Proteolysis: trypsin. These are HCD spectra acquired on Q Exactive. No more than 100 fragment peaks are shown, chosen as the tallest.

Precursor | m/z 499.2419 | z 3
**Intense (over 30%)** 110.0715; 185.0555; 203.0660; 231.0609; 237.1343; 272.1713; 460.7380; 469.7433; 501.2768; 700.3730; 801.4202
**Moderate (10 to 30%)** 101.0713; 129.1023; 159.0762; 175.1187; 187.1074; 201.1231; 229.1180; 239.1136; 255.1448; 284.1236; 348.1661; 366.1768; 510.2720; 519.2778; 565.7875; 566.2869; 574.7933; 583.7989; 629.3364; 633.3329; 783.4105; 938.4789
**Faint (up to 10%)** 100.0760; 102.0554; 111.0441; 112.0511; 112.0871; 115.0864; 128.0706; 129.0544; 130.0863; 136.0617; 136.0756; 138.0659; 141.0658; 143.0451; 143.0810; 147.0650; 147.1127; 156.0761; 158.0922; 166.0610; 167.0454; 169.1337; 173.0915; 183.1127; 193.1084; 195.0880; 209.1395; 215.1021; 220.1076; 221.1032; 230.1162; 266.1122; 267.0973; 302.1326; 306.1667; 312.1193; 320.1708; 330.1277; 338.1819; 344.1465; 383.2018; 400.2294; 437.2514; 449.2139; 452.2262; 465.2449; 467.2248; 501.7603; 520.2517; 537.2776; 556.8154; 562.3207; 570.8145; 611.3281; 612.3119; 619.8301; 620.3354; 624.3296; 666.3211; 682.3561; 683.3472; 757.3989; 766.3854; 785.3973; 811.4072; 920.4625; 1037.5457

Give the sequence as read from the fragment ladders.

The uncharged mass of the precursor at m/z 499.2419 (3+) is 1494.704 Da.

Stepping through the y ions from the C-terminus, beginning from water plus a proton (19.018):
y1 175.1187: +156.1009 = R
y2 272.1713: +97.0526 = P
y3 400.2294: +128.0581 = Q
y4 501.2768: +101.0474 = T
y5 629.3364: +128.0596 = Q
y6 700.3730: +71.0366 = A
y7 801.4202: +101.0472 = T
y8 938.4789: +137.0587 = H
y9 1037.5457: +99.0668 = V
From: last y ion; to: whole peptide (MH+); difference: 458.17 = a gap that this step does not resolve

b series, N-terminal end first, starting from the mass of a proton (1.007):
b2 231.0609: +230.0536 = a gap consistent with D + D
b3 330.1277: +99.0668 = V

Given the precursor mass, the b ion at 330.1277 and the y ion at 1037.5457 break bonds that are 129.05 apart: E

That gives {230.0536}VEVHTAQTQPR; these steps do not settle the rest.

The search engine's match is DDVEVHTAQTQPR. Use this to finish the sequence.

230.0536 Da is DD, whose residues add up to 230.054.
Calculated mass 1494.706 Da; observed 1494.704 Da.

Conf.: 99%
Annotated peaks: y1 at 175.1187, y2 at 272.1713, y3 at 400.2294, y4 at 501.2768, y5 at 629.3364, y6 at 700.3730, y7 at 801.4202, y8 at 938.4789, y8++ at 469.7433, y9 at 1037.5457, y9++ at 519.2778, y10++ at 583.7989, y11++ at 633.3329, b2 at 231.0609, b3 at 330.1277, y1-NH3 at 158.0922, y2-NH3 at 255.1448, y3-NH3 at 383.2018, y5-H2O at 611.3281, y5-NH3 at 612.3119, y5-H2O++ at 306.1667, y6-H2O at 682.3561, y6-NH3 at 683.3472, y7-H2O at 783.4105, y8-H2O at 920.4625, y8-H2O++ at 460.7380, y9-H2O++ at 510.2720, y10-H2O++ at 574.7933, y11-H2O++ at 624.3296, b3-H2O at 312.1193, a2 at 203.0660, a3 at 302.1326, int(TA) at 173.0915, int(DV-CO) at 187.1074, int(VE-CO) at 201.1231, int(VH-CO) at 209.1395, int(DV) at 215.1021, int(HT-H2O) at 221.1032, int(VE) at 229.1180, int(VH) at 237.1343, int(HT) at 239.1136, int(VHT-H2O) at 320.1708, int(VHT) at 338.1819, int(DVE) at 344.1465, int(EVH-H2O) at 348.1661, int(EVH) at 366.1768, int(VEVH) at 465.2449, int(EVHT) at 467.2248, imm Q at 101.0713, imm E at 102.0554, imm H at 110.0715, imm R-NH3 at 112.0871